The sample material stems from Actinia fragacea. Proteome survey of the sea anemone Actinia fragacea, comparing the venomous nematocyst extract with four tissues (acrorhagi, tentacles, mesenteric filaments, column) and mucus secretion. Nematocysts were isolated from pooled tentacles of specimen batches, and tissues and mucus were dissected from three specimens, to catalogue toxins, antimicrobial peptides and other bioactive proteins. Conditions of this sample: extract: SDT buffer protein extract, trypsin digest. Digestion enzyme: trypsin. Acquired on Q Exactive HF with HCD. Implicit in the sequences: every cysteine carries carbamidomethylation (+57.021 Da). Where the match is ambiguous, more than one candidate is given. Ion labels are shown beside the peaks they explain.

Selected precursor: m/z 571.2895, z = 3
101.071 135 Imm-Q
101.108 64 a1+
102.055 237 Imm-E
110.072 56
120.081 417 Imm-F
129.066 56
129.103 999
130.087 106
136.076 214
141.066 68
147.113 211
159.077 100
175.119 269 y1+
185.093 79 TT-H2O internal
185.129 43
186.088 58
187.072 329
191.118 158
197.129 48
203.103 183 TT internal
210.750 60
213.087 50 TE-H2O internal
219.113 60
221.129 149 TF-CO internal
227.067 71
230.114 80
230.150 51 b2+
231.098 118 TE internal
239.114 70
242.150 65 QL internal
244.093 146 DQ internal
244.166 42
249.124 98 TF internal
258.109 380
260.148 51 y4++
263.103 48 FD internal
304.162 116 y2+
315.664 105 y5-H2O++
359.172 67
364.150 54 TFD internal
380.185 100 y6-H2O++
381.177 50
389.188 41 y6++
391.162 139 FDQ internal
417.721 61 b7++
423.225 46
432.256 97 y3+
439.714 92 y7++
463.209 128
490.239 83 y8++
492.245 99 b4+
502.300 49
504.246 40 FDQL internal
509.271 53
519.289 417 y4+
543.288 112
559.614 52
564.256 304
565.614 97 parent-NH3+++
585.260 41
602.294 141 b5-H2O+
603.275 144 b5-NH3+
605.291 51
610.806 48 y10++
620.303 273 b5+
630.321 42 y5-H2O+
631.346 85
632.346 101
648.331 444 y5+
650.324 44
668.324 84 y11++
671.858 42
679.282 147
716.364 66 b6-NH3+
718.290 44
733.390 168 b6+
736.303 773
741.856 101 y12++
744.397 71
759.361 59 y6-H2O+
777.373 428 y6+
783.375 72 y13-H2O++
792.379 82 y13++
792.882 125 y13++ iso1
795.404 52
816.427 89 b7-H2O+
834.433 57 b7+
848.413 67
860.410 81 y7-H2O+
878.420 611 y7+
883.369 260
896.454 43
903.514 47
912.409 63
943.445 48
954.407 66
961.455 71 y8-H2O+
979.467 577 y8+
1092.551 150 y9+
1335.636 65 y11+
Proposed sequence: KTFDQLTTEESKER
ID confidence: 99%
Modified residues: none; Precursor error: +2.5 ppm; Share of listed intensity explained: 56%; Bonds covered: 13 of 13; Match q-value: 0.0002; From protein: Reticulocalbin-3 (LOC116296008, A0A6P8HWS6); Location: 62-75